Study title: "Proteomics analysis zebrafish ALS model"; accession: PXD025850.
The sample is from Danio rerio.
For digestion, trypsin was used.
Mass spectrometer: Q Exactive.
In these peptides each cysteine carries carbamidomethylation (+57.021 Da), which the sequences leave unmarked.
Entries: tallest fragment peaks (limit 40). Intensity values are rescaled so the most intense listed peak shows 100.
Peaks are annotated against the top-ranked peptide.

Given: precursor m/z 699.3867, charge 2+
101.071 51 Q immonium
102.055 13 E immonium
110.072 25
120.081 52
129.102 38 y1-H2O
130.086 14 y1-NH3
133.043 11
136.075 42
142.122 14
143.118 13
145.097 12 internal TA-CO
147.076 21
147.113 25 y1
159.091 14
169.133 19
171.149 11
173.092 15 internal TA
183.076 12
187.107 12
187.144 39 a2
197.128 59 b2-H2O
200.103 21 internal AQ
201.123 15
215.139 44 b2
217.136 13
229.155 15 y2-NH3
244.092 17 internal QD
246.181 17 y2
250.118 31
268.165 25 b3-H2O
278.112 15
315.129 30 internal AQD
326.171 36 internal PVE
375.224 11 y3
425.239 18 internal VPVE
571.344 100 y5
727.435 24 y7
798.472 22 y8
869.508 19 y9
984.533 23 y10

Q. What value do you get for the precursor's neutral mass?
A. 1396.759 Da [(m/z − 1.00728) × 2].

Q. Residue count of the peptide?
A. A total of 14 residues.

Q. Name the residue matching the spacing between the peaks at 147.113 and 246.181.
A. The distance between the peaks is 99.068, which fits the residue mass of valine (V), 99.068.

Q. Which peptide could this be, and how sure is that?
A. ITAQDAAGVPVEVK [very strong, 99%]

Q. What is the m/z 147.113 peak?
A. m/z 147.113 is due to y1, that is, the last residue (K), charge 1+.

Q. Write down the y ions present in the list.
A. y1, y2, y3, y5, y7, y8, y9 and y10.